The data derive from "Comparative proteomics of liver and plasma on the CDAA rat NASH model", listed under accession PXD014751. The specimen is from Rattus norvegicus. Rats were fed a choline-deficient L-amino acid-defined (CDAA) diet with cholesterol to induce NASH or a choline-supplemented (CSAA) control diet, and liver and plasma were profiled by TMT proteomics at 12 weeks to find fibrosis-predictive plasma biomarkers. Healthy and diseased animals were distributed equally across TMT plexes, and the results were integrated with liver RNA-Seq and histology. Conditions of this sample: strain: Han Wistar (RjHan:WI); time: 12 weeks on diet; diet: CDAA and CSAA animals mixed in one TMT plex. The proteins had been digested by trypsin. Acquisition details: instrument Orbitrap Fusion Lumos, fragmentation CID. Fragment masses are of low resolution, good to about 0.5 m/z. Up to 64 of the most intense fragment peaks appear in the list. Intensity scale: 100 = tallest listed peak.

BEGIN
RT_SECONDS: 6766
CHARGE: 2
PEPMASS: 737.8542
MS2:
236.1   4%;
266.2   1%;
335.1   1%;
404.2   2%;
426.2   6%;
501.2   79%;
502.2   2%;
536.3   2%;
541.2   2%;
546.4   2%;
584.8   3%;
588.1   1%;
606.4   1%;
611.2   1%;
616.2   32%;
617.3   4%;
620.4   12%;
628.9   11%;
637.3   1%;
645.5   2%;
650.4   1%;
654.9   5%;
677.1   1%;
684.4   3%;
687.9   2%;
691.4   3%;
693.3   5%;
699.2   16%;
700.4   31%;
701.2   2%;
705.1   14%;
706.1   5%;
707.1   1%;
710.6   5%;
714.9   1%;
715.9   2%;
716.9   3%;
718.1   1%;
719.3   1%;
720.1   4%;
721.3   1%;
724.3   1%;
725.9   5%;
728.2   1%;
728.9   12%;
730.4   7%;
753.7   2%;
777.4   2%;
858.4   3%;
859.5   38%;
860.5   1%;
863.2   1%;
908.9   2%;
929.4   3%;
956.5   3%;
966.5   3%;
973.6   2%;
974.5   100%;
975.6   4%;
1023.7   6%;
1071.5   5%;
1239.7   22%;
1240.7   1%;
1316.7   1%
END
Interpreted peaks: y2 +C(+57.02)G (236.1) | y4 +PA (404.2) | y5 +P (501.2) | y6 +D (616.2) | y8 +LE (858.4) | y9 +A (929.4) | b3 +(+229.16)-STQ (546.4) | b5 +AL (730.4) | b6 +E (859.5) | b7 +D (974.5) | b8 +P (1071.5) | b10 +PA (1239.7) | b7-H2O (956.5) | parent-H2O++ (728.9) | y5 13C (502.2) | b6 13C (860.5) | b7 13C (975.6) | b10 13C (1240.7)
Sequences that fit:
1. (+229.16)-STQALEDPPAC(+57.02)G	99%
Modified residues: a TMT 6/10/11-plex tag on the N-terminus and carbamidomethylation on C11
Elemental formula: C58[13C]4H100N15[15N]O23S
Precursor error: -2.3 ppm
Cleavages seen: 7 of 11
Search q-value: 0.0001
Protein: Glucokinase regulatory protein (Gckr, Q07071)
Protein positions: 613-624
Species: Rattus norvegicus
Observed mass: 1473.694 Da
Cleavage: one end was not made by the enzyme